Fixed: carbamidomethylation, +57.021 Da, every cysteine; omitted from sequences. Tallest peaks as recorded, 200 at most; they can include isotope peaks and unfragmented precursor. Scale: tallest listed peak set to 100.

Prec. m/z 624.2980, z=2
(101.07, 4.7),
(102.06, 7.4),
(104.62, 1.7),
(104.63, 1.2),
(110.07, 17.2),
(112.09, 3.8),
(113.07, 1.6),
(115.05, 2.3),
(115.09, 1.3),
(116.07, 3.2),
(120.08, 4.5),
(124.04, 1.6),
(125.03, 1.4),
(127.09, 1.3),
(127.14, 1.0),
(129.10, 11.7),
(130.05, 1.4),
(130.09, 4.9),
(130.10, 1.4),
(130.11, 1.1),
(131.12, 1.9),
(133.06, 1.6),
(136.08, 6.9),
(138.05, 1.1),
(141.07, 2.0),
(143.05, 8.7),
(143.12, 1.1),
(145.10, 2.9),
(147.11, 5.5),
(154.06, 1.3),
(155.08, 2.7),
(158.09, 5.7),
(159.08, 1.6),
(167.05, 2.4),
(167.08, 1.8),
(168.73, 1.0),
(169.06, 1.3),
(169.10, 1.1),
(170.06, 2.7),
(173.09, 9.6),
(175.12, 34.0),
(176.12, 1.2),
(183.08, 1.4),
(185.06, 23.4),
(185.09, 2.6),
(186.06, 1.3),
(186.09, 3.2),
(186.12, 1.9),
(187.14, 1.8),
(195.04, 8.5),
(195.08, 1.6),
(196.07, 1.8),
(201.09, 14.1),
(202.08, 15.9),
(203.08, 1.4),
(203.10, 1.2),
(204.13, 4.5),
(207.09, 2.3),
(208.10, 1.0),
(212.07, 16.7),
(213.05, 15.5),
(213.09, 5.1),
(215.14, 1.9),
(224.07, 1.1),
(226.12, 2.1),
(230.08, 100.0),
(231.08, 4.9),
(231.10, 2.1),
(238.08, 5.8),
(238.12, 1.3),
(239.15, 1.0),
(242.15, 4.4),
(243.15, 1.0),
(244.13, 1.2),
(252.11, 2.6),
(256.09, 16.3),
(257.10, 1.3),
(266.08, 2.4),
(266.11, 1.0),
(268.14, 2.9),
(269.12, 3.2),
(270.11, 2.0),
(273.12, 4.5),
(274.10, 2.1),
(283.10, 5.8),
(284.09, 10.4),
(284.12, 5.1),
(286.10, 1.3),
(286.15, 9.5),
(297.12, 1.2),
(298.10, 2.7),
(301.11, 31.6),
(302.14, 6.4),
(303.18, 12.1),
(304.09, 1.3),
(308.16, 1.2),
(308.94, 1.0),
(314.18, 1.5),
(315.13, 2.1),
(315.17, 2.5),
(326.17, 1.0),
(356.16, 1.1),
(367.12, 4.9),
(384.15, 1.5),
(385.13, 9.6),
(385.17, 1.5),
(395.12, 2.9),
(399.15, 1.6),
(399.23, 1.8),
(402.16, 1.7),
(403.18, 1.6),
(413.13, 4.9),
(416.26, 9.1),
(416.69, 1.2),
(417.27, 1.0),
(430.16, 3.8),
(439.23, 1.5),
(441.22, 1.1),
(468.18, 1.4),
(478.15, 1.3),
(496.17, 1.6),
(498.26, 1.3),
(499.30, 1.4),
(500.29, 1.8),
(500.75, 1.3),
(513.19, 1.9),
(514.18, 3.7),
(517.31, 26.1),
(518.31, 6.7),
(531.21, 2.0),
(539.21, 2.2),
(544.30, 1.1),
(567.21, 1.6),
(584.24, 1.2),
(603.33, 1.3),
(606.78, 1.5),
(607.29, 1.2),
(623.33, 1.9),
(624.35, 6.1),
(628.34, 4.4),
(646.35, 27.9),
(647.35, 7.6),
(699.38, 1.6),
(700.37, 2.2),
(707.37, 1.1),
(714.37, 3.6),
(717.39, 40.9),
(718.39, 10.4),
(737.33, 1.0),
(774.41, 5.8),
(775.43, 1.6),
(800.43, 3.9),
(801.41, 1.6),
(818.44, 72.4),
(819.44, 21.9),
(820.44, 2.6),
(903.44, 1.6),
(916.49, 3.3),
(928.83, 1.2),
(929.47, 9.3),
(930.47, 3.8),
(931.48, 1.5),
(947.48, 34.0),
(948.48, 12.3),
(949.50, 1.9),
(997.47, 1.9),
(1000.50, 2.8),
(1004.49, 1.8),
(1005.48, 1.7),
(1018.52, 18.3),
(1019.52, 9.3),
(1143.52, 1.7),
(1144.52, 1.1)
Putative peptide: DNAETAETIQR, 0.99
PTMs: none
Elemental formula: C49H82N16O22
Monoisotopic mass: 1246.5790 Da
Error: +2.0 ppm
Intensity explained: 71%
Cleavages seen: 9 of 10
Protein: 30S ribosomal protein S1 (rpsA, A0ABR4RBB5)
Protein positions: 533-543
Taxon: Bordetella bronchiseptica
Precursor neutral mass: 1246.581 Da
Stretches of unproven order: D1-N2
Peak identities: imm. Q (101.07); imm. E (102.06); imm. R-NH3 (112.09); int. TA-CO (145.10); int. TA-H2O (155.08); y1-NH3 (158.09); int. TA (173.09); y1 (175.12); y1+i (176.12); int. AE-H2O (183.08); int. NA (186.09); int. TI-CO (187.14); int. AE (201.09); a2 (202.08); a2+i (203.08); int. ET-CO (203.10); b2-H2O (212.07); b2-NH3 (213.05); int. ET-H2O (213.09); int. TI (215.14); b2 (230.08); b2+i (231.08); int. ET (231.10); int. IQ (242.15); a3 (273.12); b3-H2O (283.10); b3-NH3 (284.09); int. AET-H2O (284.12); y2-NH3 (286.15); int. NAE-H2O (297.12); b3 (301.11); int. AET (302.14); y2 (303.18); int. NAE (315.13); y5-NH3(2+) (315.17); y3-NH3 (399.23); a4 (402.16); b4-NH3 (413.13); y3 (416.26); y3+i (417.27); b4 (430.16); y4-H2O (499.30); y4-NH3 (500.29); y9-H2O(2+) (500.75); b5-H2O (513.19); b5-NH3 (514.18); y4 (517.31); y4+i (518.31); b5 (531.21); b6-H2O (584.24); y5-H2O (628.34); y5 (646.35); y5+i (647.35); y6-H2O (699.38); y6 (717.39); y6+i (718.39); y7-H2O (800.43); y7-NH3 (801.41); y7 (818.44); y7+i (819.44); y7+2i (820.44); y8-H2O (929.47); y8-H2O+i (930.47); y8-H2O+2i (931.48); y8 (947.48); y8+i (948.48); y9-H2O (1000.50); y9 (1018.52); y9+i (1019.52)

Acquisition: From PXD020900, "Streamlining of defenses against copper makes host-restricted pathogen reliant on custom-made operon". Sampled organism(s): Bordetella bronchiseptica. The sample: material: cells; medium: Stainer-Scholte medium. The proteins underwent trypsin digestion. The instrument in this experiment was Q Exactive.